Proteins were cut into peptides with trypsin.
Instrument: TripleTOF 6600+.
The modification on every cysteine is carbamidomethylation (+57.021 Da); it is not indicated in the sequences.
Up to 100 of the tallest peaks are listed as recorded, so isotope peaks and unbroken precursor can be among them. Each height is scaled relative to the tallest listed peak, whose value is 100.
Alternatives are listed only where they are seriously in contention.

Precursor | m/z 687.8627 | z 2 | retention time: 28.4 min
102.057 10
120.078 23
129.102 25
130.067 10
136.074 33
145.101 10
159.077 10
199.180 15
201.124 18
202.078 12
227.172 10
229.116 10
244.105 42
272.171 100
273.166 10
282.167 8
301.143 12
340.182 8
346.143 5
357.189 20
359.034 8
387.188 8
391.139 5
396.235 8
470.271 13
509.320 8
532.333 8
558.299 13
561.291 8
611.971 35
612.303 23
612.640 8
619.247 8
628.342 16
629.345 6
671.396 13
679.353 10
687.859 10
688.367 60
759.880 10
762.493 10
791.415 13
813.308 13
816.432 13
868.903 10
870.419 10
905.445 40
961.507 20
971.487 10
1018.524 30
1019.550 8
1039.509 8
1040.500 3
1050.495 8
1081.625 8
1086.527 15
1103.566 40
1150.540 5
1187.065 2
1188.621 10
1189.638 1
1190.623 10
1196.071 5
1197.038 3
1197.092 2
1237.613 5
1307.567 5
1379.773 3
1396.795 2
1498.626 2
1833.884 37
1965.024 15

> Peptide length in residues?
It contains 11 residues.

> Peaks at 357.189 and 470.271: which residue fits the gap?
The spacing comes out at 113.082. That corresponds to leucine or isoleucine (L/I), residue mass 113.084.

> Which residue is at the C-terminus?
R, arginine.

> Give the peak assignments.
imm(Y) 136.074 | LI-CO internal 199.180 | ID-CO internal 201.124 | LI internal 227.172 | ID internal 229.116 | b2 244.105 | y2 272.171 | b3 357.189 | b4 470.271 | y5 628.342 | y5 isotope 629.345 | prec-NH3 2+ 679.353 | prec 2+ 687.859 | y6 791.415 | y7 905.445 | b8-NH3 971.487 | y8 1018.524 | b9-NH3 1086.527 | b9 1103.566 | y10 1188.621

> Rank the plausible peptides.
WGLINYQIDPR [99%]

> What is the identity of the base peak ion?
m/z 272.171 is labelled y2, which refers to the last 2 residues (PR), charge 1+.

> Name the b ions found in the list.
b2, b3, b4 and b9.

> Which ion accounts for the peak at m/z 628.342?
The signal at m/z 628.342 corresponds to y5, namely the last 5 residues (QIDPR), charge 1+.

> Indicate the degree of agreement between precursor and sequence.
Expected m/z 687.8619; deviation +1.2 ppm.